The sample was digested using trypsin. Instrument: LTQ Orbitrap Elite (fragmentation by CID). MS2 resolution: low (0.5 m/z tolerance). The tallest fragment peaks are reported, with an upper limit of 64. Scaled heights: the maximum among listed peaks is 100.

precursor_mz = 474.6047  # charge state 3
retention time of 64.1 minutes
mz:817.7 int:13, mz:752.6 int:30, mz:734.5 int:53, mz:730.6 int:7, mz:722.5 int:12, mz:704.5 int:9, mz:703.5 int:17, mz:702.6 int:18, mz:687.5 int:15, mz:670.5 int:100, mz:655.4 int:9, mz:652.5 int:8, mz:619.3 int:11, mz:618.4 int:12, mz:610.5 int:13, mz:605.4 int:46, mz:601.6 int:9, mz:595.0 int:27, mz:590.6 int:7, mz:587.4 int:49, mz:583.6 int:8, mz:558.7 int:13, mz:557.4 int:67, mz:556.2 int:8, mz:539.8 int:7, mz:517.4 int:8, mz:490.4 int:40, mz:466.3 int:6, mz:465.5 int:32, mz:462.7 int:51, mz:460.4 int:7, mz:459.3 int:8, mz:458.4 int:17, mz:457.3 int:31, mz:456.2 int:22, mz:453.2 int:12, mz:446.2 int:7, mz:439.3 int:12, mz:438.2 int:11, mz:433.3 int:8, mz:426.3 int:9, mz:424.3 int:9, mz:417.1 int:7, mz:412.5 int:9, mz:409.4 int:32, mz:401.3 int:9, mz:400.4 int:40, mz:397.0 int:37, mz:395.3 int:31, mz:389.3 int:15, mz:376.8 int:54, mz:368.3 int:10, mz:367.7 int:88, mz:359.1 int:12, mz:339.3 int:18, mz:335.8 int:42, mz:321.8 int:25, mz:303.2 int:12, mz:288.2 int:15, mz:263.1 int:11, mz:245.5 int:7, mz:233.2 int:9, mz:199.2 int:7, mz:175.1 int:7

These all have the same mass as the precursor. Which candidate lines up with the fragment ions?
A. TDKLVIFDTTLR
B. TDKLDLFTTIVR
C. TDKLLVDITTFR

Pick A, TDKLVIFDTTLR. Matched b and y ions: 18 for A, 4 for B and 8 for C.

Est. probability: 99%
Fragment ions:
b6: 670.5
b5: 557.4
y6^2: 376.8
y5: 605.4
b6^2: 335.8
y4: 490.4
b7-H2O^2: 400.4
b7^2: 409.4
y6: 752.6
y2: 288.2
y3: 389.3
b7: 817.7
y7^2: 433.3
b9^2: 517.4
y1: 175.1
b2-H2O: 199.2